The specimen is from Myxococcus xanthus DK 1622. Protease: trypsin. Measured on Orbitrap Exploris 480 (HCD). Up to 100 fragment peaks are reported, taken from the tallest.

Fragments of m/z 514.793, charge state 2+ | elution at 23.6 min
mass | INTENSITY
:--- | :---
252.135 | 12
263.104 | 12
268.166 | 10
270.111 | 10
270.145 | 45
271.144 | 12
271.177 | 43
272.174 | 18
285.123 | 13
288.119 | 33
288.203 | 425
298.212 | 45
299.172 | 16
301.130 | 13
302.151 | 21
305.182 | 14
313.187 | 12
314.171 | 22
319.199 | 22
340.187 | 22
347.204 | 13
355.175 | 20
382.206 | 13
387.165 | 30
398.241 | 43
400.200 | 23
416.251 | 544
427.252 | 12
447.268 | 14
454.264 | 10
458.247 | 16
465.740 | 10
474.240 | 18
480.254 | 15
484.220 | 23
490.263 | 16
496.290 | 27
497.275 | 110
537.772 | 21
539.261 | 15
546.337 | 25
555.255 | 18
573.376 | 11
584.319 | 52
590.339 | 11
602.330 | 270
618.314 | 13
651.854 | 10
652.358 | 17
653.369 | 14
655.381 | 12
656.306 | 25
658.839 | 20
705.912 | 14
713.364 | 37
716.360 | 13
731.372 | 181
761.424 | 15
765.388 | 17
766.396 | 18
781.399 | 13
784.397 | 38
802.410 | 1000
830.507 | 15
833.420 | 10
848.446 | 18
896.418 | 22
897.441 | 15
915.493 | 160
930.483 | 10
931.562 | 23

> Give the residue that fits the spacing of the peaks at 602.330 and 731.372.
gap=129.042; residue=glutamate (E); residue mass=129.043

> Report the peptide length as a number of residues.
Residue count: 9.

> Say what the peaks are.
y7: 802.410
y4: 416.251
y5: 602.330
y6: 731.372
y8: 915.493
y5-18: 584.319
internal-PAT: 270.145
b3: 298.212
y4-18: 398.241
y7-18: 784.397
y6-18: 713.364
internal-AEW: 387.165
internal-AEWP: 484.220
y3: 319.199
internal-LAE: 314.171
internal-WPA: 355.175
y8(2+): 458.247
internal-PAT-18: 252.135
b4: 427.252

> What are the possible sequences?
LLAEWPATK
Confidence in the match: confident, 99%
Competing matches: none close

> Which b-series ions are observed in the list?
b3 and b4.

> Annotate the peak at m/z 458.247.
m/z 458.247: y8(2+), the last 8 residues (LAEWPATK), charge 2+.